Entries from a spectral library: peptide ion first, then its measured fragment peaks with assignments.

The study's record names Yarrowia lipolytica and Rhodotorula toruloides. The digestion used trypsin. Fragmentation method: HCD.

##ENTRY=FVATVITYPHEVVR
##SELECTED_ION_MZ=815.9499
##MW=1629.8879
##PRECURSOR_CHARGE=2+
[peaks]
120.081 117 [imm(F)]
129.101 80
130.086 61
136.812 52
140.053 48
147.112 75
168.853 48
173.091 49 [internal AT]
173.129 54 [internal TV-28]
178.317 202
183.074 74
201.122 61 [internal TV]
215.137 77
219.148 337 [a2]
229.346 62
243.132 76
247.144 276 [b2]
254.150 74
275.171 83
312.118 100
318.183 102 [b3]
330.129 206
346.210 116
401.218 216 [b4-18]
417.246 78
419.226 119 [b4]
428.213 79
471.232 139
497.766 66
500.288 218 [b5-18]
577.786 81
606.842 85 [y10^2+]
692.893 110 [y12^2+]
736.412 574 [y6]
798.449 76
806.941 78 [prec-18^2+]
830.907 65
899.477 446 [y7]
987.446 83
1000.527 821 [y8]
1074.480 353
1113.610 1000 [y9]
1154.574 100
1159.611 144
1187.560 168
1212.681 371 [y10]
1313.726 202 [y11]
1384.748 311
1556.639 82
Confidence: 0.99

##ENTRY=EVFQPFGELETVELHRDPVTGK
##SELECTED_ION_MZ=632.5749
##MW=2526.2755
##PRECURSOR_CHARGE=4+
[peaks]
120.080 271 [imm(F)]
165.102 79
178.321 26
183.112 54
187.071 18 [internal GE]
201.123 154 [a2]
211.107 24 [b2-18]
217.133 78 [internal PF-28]
219.149 34
229.118 62 [b2]
245.128 47 [internal PF]
259.107 26
276.134 182 [internal FQ]
305.181 31 [y3]
334.138 15 [internal FGE]
358.176 71 [b3-18]
375.203 46 [internal VFQ]
403.198 14
431.193 51 [internal PFGE]
486.234 38 [b4-18]
488.259 22
501.303 116 [y5]
504.245 43 [b4]
511.791 17 [y9^2+]
518.320 30
525.955 18
531.959 25 [y14^3+]
571.292 20
576.311 50 [y10^2+]
593.981 23 [y16^3+]
601.298 16 [b5]
615.271 19
625.845 54 [y11^2+]
643.004 28 [y17^3+]
669.349 70
673.318 19 [internal PFGELE]
675.352 1000 [y18^3+]
676.369 173 [y12^2+]
712.034 119
731.881 35 [y13-18^2+]
740.890 238 [y13^2+]
755.382 16
762.375 50
772.421 15
787.445 19
797.431 177 [y14^2+]
805.385 16 [b7]
817.393 16
851.429 16
861.951 37 [y15^2+]
881.455 49 [y16-18^2+]
890.463 378 [y16^2+]
909.485 15 [y8]
934.429 48 [b8]
948.468 16
963.996 134 [y17^2+]
980.473 19
1003.518 23 [y18-18^2+]
1012.523 294 [y18^2+]
1017.531 47
1035.632 26
1068.029 18
1151.618 15 [y10]
1279.617 23
Confidence: 0.99